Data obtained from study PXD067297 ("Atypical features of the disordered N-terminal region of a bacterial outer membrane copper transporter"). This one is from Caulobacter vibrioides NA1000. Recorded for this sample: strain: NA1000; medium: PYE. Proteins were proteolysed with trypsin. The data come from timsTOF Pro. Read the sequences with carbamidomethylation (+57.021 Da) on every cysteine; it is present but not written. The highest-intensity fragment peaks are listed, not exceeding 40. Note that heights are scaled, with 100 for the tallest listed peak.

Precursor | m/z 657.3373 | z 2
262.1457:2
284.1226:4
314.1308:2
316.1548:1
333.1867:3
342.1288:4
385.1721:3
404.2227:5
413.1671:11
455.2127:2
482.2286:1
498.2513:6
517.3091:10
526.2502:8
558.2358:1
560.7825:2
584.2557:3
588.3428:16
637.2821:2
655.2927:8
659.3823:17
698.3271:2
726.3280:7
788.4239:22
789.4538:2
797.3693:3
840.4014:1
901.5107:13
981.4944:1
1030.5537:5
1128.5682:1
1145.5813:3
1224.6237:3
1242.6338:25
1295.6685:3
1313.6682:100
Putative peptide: APDELEAALAASR (99%)
Chemical formula: C55H92N16O21 | Theoretical neutral mass: 1312.6623 Da | Precursor mass error: -1.7 ppm | From protein: 5-methyltetrahydropteroyltriglutamate--homocysteine methyltransferase (metE, Q9AAW1)
What each peak is:
1313.6682,precursor
1242.6338,y12
788.4239,y8
659.3823,y7
588.3428,y6
901.5107,y9
413.1671,b4
517.3091,y5
526.2502,b5
655.2927,b6
726.3280,b7
404.2227,y4
1030.5537,y10
342.1288,int(PDE)
284.1226,b3
333.1867,y3
584.2557,int(PDELE)
797.3693,b8
385.1721,a4
1145.5813,y11
1224.6237,y12-H2O
455.2127,int(PDEL)
637.2821,b6-H2O
981.4944,b10